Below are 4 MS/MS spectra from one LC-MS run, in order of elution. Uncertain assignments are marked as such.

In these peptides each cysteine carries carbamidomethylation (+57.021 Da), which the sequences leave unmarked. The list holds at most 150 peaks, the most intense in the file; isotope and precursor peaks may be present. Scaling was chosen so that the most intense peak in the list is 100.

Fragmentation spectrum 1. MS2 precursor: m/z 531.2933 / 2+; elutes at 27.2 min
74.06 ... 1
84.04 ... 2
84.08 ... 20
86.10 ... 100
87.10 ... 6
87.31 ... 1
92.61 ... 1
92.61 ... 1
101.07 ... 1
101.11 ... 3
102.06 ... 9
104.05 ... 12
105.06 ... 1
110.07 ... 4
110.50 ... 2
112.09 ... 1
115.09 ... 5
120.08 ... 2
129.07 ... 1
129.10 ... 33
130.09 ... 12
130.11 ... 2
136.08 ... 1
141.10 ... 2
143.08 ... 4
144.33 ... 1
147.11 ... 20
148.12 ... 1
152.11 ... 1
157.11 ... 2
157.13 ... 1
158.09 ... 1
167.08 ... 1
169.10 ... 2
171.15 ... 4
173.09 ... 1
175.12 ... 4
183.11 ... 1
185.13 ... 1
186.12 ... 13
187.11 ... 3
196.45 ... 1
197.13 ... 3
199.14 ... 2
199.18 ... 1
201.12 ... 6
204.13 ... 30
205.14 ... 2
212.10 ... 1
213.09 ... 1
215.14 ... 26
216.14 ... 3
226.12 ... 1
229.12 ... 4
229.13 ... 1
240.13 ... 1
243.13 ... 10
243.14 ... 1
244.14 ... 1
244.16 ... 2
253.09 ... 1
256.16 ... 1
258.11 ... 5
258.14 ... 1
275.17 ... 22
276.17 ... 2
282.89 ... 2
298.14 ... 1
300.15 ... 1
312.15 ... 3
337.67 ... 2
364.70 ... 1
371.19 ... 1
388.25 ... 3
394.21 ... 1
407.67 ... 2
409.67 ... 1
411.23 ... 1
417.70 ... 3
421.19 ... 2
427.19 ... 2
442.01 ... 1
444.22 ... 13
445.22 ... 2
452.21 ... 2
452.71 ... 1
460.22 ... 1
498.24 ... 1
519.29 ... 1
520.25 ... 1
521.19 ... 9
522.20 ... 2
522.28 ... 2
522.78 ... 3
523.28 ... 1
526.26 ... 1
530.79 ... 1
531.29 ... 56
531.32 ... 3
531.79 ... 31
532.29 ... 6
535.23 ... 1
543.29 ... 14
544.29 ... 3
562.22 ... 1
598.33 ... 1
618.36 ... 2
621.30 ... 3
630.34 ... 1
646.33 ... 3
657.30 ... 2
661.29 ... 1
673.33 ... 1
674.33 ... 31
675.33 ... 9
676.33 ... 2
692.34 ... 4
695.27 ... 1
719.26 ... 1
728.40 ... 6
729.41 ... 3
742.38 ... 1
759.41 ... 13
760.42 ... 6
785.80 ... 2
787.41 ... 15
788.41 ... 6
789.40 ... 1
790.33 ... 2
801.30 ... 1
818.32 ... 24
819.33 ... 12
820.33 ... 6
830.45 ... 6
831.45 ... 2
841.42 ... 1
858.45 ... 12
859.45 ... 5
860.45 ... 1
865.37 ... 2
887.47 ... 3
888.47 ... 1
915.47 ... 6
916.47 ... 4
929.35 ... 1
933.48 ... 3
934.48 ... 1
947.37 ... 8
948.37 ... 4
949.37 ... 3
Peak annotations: 147.11 = y1 | 204.13 = y2 | 275.17 = y3 | 388.25 = y4 | 519.29 = y5 | 618.36 = y6 | 444.22 = b4 | 543.29 = b5 | 674.33 = b6 | 337.67 = b6++ | 787.41 = b7 | 394.21 = b7++ | 858.45 = b8 | 915.47 = b9 | 129.10 = y1-H2O | 130.09 = y1-NH3 | 186.12 = y2-H2O | 187.11 = y2-NH3 | 258.14 = y3-NH3 | 427.19 = b4-NH3 | 526.26 = b5-NH3 | 657.30 = b6-NH3 | 841.42 = b8-NH3 | 646.33 = a6 | 759.41 = a7 | 830.45 = a8 | 887.47 = a9 | 522.28 = p-H2O++ | 522.78 = p-NH3++ | 531.29 = p++ | 101.07 = internal AG-CO | 129.07 = internal AG | 157.13 = internal IA-CO | 173.09 = internal AT | 185.13 = internal IA | 74.06 = T immonium | 84.08 = K-NH3 immonium | 86.10 = L/I immonium | 101.11 = K immonium | 104.05 = M immonium | 112.09 = R-NH3 immonium | 87.10 = L/I immonium isotope | 105.06 = M immonium isotope | 130.11 = y1-H2O isotope | 148.12 = y1 isotope | 205.14 = y2 isotope | 276.17 = y3 isotope | 445.22 = b4 isotope | 523.28 = p-NH3++ isotope | 531.79 = p++ isotope | 532.29 = p++ 2nd isotope | 544.29 = b5 isotope | 675.33 = b6 isotope | 760.42 = a7 isotope | 788.41 = b7 isotope | 831.45 = a8 isotope | 859.45 = b8 isotope | 860.45 = b8 2nd isotope | 888.47 = a9 isotope | 916.47 = b9 isotope
Hits:
#1 RATDVMIAGK (confidence 99%)

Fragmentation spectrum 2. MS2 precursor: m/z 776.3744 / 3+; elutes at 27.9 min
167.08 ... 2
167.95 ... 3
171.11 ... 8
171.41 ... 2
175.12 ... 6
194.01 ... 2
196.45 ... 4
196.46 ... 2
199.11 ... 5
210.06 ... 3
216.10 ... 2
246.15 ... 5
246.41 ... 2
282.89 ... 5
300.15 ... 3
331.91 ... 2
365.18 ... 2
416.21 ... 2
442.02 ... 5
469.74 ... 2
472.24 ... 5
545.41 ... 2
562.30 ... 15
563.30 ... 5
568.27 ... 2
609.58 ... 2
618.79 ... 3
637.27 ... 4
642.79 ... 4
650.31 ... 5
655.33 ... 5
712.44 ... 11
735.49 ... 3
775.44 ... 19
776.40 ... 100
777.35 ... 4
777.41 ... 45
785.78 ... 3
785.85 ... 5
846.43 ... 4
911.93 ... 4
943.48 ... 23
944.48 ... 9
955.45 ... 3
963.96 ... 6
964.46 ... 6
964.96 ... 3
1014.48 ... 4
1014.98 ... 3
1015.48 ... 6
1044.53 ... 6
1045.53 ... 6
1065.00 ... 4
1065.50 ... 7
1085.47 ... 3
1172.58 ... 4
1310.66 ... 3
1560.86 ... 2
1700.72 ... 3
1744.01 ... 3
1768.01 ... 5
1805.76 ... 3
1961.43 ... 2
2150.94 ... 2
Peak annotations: 175.12 = y1 | 246.15 = y2 | 650.31 = y6 | 846.43 = y8 | 943.48 = y9 | 472.24 = y9++ | 1044.53 = y10 | 1172.58 = y11 | 655.33 = y12++ | 963.96 = y18++ | 1014.48 = y19++ | 1065.00 = y20++ | 199.11 = b2 | 300.15 = b3 | 911.93 = y17-NH3++ | 171.11 = a2 | 944.48 = y9 isotope | 964.46 = y18++ isotope | 964.96 = y18++ 2nd isotope | 1014.98 = y19++ isotope | 1015.48 = y19++ 2nd isotope | 1045.53 = y10 isotope | 1065.50 = y20++ isotope
Hits:
#1 TPTTSSTDQVHQTPPVSSTEAR (confidence 99%)

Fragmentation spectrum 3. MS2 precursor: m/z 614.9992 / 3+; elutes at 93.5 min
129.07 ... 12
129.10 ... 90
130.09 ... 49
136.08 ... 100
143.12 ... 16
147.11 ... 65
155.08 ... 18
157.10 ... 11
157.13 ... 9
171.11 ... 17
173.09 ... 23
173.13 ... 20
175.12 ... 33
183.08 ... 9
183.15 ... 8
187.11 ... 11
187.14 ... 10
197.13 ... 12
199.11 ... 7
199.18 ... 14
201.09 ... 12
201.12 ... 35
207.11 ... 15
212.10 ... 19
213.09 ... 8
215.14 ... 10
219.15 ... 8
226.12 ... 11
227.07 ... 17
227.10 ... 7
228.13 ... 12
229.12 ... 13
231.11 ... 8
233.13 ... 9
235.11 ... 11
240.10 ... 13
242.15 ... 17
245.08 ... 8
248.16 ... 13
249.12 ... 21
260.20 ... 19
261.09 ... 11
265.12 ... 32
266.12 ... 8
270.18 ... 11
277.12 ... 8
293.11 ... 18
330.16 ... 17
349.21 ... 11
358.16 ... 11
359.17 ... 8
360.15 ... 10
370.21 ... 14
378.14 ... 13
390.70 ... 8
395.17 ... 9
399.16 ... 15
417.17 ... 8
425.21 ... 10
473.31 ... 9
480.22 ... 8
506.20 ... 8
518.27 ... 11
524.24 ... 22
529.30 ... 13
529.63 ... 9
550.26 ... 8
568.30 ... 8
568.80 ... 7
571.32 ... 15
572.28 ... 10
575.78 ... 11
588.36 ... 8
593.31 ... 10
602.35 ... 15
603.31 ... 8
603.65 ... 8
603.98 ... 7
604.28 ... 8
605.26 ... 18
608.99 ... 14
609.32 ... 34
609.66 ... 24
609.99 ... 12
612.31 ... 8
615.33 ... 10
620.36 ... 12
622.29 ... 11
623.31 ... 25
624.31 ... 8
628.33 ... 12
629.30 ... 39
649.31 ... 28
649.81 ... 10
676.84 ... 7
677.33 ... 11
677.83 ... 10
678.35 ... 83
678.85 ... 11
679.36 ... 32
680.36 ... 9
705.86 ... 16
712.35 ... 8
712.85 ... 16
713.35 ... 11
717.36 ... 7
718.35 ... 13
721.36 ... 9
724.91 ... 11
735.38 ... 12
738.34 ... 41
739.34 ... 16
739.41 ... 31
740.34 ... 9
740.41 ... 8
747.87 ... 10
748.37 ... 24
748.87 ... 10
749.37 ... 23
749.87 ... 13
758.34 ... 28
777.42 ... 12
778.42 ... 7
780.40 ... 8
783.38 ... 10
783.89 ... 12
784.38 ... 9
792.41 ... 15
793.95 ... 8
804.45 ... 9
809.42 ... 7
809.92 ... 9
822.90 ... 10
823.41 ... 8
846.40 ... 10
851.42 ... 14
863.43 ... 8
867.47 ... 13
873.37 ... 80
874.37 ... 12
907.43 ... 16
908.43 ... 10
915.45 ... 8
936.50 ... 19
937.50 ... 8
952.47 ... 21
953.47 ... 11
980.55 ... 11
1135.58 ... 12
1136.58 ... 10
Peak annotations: 147.11 = y1 | 260.20 = y2 | 473.31 = y5 | 602.35 = y6 | 739.41 = y7 | 370.21 = y7++ | 867.47 = y8 | 980.55 = y9 | 724.91 = y14++ | 529.30 = y15+++ | 395.17 = b3 | 622.29 = b6 | 863.43 = b8 | 721.36 = b13++ | 129.10 = y1-H2O | 130.09 = y1-NH3 | 240.10 = b2-H2O | 378.14 = b3-NH3 | 506.20 = b5-NH3 | 604.28 = b6-H2O | 605.26 = b6-NH3 | 717.36 = b7-H2O | 718.35 = b7-NH3 | 846.40 = b8-NH3 | 612.31 = b11-H2O++ | 676.84 = b12-H2O++ | 677.33 = b12-NH3++ | 712.35 = b13-H2O++ | 712.85 = b13-NH3++ | 747.87 = b14-H2O++ | 748.37 = b14-NH3++ | 783.38 = b15-H2O++ | 783.89 = b15-NH3++ | 608.99 = p-H2O+++ | 609.32 = p-NH3+++ | 228.13 = internal GAV | 266.12 = internal HGA | 529.63 = y15+++ isotope | 609.66 = p-NH3+++ isotope | 609.99 = p-NH3+++ 2nd isotope | 677.83 = b12-NH3++ isotope | 713.35 = b13-NH3++ isotope | 740.41 = y7 isotope | 748.87 = b14-NH3++ isotope | 784.38 = b15-NH3++ isotope
Hits:
#1 QEHGAVLQLQHEAAALK (confidence 99%)
Further peaks fit a co-eluting peptide: EAFSLFDKDGDGTITTK [z=3] - 201.09 = b2 | 248.16 = y2 | 349.21 = y3 | 620.36 = y6 | 735.38 = y7 | 792.41 = y8 | 907.43 = y9

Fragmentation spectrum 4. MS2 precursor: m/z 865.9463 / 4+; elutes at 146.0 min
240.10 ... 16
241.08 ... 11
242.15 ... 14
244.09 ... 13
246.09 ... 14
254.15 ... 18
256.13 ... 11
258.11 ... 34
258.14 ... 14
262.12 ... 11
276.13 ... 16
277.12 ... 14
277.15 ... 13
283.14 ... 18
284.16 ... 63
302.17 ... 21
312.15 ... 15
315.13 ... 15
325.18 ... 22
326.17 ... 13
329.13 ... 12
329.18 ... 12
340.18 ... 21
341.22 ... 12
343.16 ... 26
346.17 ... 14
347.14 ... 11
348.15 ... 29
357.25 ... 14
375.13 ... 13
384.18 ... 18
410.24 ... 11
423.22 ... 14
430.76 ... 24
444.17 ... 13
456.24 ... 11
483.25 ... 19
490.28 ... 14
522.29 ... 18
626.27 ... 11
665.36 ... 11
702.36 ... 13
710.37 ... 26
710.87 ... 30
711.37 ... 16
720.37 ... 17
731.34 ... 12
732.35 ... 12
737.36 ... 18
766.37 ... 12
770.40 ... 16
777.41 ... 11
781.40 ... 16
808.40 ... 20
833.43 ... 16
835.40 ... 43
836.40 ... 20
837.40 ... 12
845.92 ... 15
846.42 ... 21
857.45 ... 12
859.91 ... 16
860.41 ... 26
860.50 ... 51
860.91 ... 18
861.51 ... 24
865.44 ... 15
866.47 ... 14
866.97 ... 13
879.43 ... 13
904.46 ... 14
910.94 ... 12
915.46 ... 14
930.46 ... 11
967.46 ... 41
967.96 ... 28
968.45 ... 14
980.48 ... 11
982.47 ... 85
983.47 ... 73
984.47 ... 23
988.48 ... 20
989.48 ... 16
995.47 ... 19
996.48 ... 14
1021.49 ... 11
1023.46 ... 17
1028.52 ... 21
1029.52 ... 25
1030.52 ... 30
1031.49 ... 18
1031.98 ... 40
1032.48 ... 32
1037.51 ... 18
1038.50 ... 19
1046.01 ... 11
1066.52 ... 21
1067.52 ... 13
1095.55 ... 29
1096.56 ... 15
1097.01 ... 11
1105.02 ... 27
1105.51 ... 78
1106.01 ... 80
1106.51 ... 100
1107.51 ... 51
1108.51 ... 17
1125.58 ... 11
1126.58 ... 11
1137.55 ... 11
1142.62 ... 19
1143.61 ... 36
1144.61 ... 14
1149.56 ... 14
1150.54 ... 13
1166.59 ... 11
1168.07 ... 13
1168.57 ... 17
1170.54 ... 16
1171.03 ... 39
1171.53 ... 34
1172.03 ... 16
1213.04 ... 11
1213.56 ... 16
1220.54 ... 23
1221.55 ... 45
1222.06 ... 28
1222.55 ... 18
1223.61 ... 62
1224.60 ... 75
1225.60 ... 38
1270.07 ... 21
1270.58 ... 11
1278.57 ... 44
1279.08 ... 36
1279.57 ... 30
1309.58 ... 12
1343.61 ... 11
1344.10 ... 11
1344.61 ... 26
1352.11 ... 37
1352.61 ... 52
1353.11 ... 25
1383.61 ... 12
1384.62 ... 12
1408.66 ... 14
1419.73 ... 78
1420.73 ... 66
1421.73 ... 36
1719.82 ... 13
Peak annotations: 490.28 = y4 | 720.37 = y6 | 835.40 = y7 | 982.47 = y8 | 1095.55 = y9 | 1166.59 = y10 | 1223.61 = y11 | 1419.73 = y13 | 710.37 = y13++ | 258.14 = y2-H2O | 702.36 = y6-H2O | 1149.56 = y10-NH3 | 384.18 = b4-H2O | 483.25 = b5-H2O | 770.40 = b8-H2O | 242.15 = internal GAI | 254.15 = internal PVG | 256.13 = internal ASP | 315.13 = internal GEQ | 325.18 = internal PVGA | 326.17 = internal EPV | 340.18 = internal PIE | 341.22 = internal VGAI | 444.17 = internal GEQE | 710.87 = y13++ isotope | 711.37 = y13++ 2nd isotope | 836.40 = y7 isotope | 837.40 = y7 2nd isotope | 983.47 = y8 isotope | 984.47 = y8 2nd isotope | 1224.60 = y11 isotope | 1225.60 = y11 2nd isotope | 1420.73 = y13 isotope | 1421.73 = y13 2nd isotope
Hits:
#1 NISSVSISLASPIETVGEQEPVGAIFDTETLEK (confidence 60%)
#2 other (confidence 40%)

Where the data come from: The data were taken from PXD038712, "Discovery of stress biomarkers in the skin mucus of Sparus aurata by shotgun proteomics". organism=Sparus aurata. Sample details: material: skin mucus; treatment: hypoxia. Cleaved with trypsin. Acquisition was done on Q Exactive.